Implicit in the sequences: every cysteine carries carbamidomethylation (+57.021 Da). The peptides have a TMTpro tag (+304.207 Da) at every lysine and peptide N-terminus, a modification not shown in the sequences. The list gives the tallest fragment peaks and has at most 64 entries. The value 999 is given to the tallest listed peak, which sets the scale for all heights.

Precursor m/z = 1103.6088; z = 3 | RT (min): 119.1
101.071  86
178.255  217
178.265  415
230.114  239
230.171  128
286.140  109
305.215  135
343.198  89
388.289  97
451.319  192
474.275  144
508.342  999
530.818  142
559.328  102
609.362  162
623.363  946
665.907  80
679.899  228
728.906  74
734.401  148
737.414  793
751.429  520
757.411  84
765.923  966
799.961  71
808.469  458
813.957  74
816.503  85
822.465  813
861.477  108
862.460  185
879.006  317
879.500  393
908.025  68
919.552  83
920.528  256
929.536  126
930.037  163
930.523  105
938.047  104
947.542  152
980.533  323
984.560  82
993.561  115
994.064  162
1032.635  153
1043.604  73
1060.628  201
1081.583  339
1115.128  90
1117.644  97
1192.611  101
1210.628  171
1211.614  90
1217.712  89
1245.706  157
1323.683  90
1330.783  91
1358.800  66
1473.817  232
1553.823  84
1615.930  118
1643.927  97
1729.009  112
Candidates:
* RVQQMIGQIDGLITQLETTQQDGK (confident)
Modified residues: only the fixed ones; Calculated monoisotopic mass: 3307.8055 Da; Precursor mass error: -0.3 ppm; Share of listed intensity explained: 83%; Bonds covered: 19 of 23; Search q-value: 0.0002; From protein: Mitochondrial proton/calcium exchanger protein (Letm1, Q9Z2I0); Organism: Mus musculus; Precursor neutral mass: 3307.805 Da; Residues whose order the peaks leave open: R1-Q4, T19-Q20
Matched peaks:
| m/z | ion |
|---|---|
| 101.071 | Imm-Q |
| 230.114 | TQ internal |
| 286.140 | IDG internal |
| 305.215 | intact tag |
| 343.198 | ITQ internal |
| 451.319 | y1 |
| 474.275 | b5^2 |
| 508.342 | y2 |
| 530.818 | b6^2 |
| 559.328 | b7^2 |
| 623.363 | y3 |
| 679.899 | b9^2 |
| 728.906 | b10-NH3^2 |
| 734.401 | y4-NH3 |
| 737.414 | b10^2 |
| 751.429 | y4 |
| 757.411 | b11-NH3^2 |
| 765.923 | b11^2 |
| 813.957 | b12-NH3^2 |
| 816.503 | b4 |
| 822.465 | b12^2 |
| 861.477 | y5-H2O |
| 862.460 | y5-NH3 |
| 879.006 | b13^2 |
| 879.500 | b13^2+i |
| 919.552 | a5 |
| 920.528 | b14-H2O^2 |
| 929.536 | b14^2 |
| 930.037 | b14^2+i |
| 930.523 | b5-NH3 |
| 947.542 | b5 |
| 980.533 | y6 |
| 984.560 | b15-H2O^2 |
| 993.561 | b15^2 |
| 994.064 | b15^2+i |
| 1032.635 | a6 |
| 1043.604 | b6-NH3 |
| 1060.628 | b6 |
| 1081.583 | y7 |
| 1117.644 | b7 |
| 1192.611 | y8-H2O |
| 1210.628 | y8 |
| 1217.712 | a8 |
| 1245.706 | b8 |
| 1358.800 | b9 |
| 1473.817 | b10 |
| 1615.930 | a12 |
| 1643.927 | b12 |

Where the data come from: This one is from Mus musculus. Recorded for this sample: material: heart. Digest: trypsin. Fragmentation: HCD; instrument: Orbitrap Fusion Lumos.